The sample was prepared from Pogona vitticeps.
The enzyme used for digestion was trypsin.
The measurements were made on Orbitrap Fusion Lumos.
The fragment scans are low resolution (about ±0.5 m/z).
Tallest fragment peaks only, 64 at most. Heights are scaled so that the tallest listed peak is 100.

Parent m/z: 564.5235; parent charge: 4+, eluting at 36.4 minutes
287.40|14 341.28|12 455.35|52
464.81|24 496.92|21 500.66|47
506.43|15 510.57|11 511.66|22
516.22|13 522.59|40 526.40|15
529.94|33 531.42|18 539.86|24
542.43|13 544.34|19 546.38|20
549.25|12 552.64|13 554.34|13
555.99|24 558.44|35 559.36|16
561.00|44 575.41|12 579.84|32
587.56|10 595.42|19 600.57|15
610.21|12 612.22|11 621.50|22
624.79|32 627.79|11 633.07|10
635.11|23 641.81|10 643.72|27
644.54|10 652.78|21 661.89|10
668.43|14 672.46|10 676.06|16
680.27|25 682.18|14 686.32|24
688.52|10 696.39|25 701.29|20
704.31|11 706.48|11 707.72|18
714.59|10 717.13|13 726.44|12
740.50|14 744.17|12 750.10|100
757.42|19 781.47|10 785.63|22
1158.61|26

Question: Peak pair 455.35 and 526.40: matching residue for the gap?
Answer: Between the peaks lies a gap of 71.05, matching alanine (A), for which the residue mass is 71.04.

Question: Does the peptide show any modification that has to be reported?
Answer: Yes, the peptide has carbamidomethylation on C7.

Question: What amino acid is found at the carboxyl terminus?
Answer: Lysine, symbol K.

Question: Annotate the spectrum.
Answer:
y6	575.41
y7	704.31
y10²⁺	531.42
y11	1158.61
y11²⁺	579.84
y12²⁺	643.72
y13²⁺	701.29
y14²⁺	750.10
y14³⁺	500.66
y15²⁺	785.63
b5	455.35
b6	526.40
b8	757.42
b11²⁺	549.25
b4-NH3	341.28
b7-H2O	668.43

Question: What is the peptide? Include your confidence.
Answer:
#1 AKASPAC(+57.02)APDQPEDLEGSRGAK, 0.99

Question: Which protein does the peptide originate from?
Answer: Nardilysin (NRDC, A0ABM5G7T0), residues 62 to 83.

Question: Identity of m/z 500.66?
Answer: For m/z 500.66, the assignment is y14³⁺: the last 14 residues (PDQPEDLEGSRGAK), charge 3+.